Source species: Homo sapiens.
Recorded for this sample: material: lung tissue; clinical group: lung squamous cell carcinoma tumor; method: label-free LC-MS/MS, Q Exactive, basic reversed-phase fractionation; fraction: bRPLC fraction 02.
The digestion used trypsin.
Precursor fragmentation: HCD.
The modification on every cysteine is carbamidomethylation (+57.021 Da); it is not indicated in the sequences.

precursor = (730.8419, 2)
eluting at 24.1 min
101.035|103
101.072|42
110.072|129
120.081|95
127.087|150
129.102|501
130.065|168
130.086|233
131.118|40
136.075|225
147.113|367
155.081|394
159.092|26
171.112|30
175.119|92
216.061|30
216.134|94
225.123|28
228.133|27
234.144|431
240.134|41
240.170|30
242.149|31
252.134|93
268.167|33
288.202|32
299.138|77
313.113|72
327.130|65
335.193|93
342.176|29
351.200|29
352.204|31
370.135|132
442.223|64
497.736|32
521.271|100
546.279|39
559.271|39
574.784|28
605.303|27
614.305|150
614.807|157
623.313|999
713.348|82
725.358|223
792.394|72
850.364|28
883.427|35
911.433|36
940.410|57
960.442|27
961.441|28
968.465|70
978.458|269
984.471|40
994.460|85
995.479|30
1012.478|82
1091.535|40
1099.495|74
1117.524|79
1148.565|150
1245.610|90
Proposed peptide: [+43.0058]-GDPGLGERDWTSK, secure, 99%
Modified residues: carbamylation on the N-terminus; Calculated mass: 1459.6692 Da; Intensity explained: 68%; Species: Homo sapiens; Neutral mass: 1459.669 Da; Residues the ladder does not order: G6-E7, R8-D9
Annotation: {"147.113": "y1", "234.144": "y2", "335.193": "y3", "521.271": "y4", "792.394": "y6", "978.458": "y8", "1091.535": "y9", "546.279": "y9²⁺", "1148.565": "y10", "574.784": "y10²⁺", "1245.610": "y11", "623.313": "y11²⁺", "101.035": "b1", "216.061": "b2", "313.113": "b3", "370.135": "b4", "940.410": "b9", "129.102": "y1-H2O", "130.086": "y1-NH3", "216.134": "y2-H2O", "960.442": "y8-H2O", "961.441": "y8-NH3", "614.305": "y11-H2O²⁺", "614.807": "y11-NH3²⁺", "127.087": "internal PG-CO", "155.081": "internal PG", "171.112": "internal GL", "228.133": "internal GLG", "268.167": "internal PGL", "159.092": "imm(W)"}